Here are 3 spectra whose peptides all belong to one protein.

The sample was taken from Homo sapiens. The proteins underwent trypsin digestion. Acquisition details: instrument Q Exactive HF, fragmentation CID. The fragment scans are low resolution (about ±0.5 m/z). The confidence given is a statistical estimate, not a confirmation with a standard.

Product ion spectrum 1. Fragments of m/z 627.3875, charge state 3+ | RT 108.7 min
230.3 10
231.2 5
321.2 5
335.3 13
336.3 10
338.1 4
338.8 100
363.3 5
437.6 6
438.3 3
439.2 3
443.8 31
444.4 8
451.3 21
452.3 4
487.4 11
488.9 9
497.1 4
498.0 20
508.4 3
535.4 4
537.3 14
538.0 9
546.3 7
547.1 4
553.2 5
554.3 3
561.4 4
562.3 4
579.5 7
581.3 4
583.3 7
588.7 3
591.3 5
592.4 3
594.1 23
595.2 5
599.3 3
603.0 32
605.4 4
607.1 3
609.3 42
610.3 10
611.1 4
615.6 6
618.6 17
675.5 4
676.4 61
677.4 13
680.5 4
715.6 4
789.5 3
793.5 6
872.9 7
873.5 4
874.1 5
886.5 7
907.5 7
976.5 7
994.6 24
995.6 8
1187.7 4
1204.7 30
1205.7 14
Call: [TMTpro]-VIYINSPLPQK[TMTpro] (0.99)
Peaks accounted for: 451.3: y1; 579.5: y2; 676.4: y3; 338.8: y3²⁺; 789.5: y4; 886.5: y5; 443.8: y5²⁺; 487.4: y6²⁺; 680.5: b3; 793.5: b4; 907.5: b5; 994.6: b6; 498.0: b6²⁺; 546.3: b7²⁺; 1204.7: b8; 603.0: b8²⁺; 715.6: b10²⁺; 561.4: y2-H2O; 976.5: b6-H2O; 488.9: b6-H2O²⁺; 537.3: b7-H2O²⁺; 1187.7: b8-NH3; 594.1: b8-H2O²⁺; 452.3: y1+i; 677.4: y3+i; 995.6: b6+i; 1205.7: b8+i

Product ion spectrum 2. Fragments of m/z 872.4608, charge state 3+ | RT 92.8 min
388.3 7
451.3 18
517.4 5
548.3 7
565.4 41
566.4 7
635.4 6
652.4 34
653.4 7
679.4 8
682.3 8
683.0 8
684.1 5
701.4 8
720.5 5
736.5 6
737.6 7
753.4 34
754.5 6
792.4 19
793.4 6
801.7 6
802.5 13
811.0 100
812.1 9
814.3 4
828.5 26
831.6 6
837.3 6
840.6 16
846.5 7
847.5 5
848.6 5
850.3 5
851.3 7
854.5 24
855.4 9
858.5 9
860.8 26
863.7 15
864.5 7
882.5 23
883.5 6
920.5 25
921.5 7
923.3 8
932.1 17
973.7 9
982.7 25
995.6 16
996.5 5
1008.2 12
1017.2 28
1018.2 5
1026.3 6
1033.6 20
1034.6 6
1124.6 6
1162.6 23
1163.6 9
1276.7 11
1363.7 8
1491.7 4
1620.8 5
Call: [TMTpro]-TSDALQLENSQEIETSNK[TMTpro] (0.99)
Peaks accounted for: 451.3: y1; 565.4: y2; 652.4: y3; 753.4: y4; 882.5: y5; 995.6: y6; 1124.6: y7; 848.6: y12²⁺; 679.4: b4; 792.4: b5; 920.5: b6; 1033.6: b7; 1162.6: b8; 1276.7: b9; 1363.7: b10; 682.3: b10²⁺; 1491.7: b11; 1620.8: b12; 811.0: b12²⁺; 932.1: b14²⁺; 982.7: b15²⁺; 548.3: y2-NH3; 635.4: y3-NH3; 736.5: y4-NH3; 858.5: b13-H2O²⁺; 923.3: b14-H2O²⁺; 973.7: b15-H2O²⁺; 1017.2: b16-H2O²⁺; 566.4: y2+i; 653.4: y3+i; 754.5: y4+i; 793.4: b5+i; 883.5: y5+i; 921.5: b6+i; 996.5: y6+i; 1034.6: b7+i; 1163.6: b8+i

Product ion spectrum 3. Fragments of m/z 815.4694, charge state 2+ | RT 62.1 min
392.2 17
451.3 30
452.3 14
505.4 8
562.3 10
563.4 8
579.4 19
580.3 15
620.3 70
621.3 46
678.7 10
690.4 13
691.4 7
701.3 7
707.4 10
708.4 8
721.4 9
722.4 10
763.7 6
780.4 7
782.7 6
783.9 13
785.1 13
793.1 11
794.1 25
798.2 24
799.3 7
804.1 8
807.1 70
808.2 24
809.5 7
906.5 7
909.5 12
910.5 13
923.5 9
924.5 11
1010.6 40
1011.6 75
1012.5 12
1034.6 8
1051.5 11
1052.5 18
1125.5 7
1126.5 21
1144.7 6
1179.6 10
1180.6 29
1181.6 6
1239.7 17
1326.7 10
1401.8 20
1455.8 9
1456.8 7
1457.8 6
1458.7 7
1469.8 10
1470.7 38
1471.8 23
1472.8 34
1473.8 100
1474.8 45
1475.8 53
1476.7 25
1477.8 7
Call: [TMTpro]-SLDTTTQQK[TMTpro] (0.99)
Peaks accounted for: 451.3: y1; 579.4: y2; 707.4: y3; 909.5: y5; 1010.6: y6; 1125.5: y7; 392.2: b1; 505.4: b2; 620.3: b3; 721.4: b4; 923.5: b6; 1051.5: b7; 1179.6: b8; 562.3: y2-NH3; 690.4: y3-NH3; 906.5: b6-NH3; 1034.6: b7-NH3; 691.4: y3-NH3+i

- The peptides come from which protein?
  Little elongation complex subunit 2 (ICE2, Q659A1).

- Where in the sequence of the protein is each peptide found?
  VIYINSPLPQK (321-331), TSDALQLENSQEIETSNK (510-527), SLDTTTQQK (932-940).

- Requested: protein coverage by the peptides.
  38 of 982 residues (4%).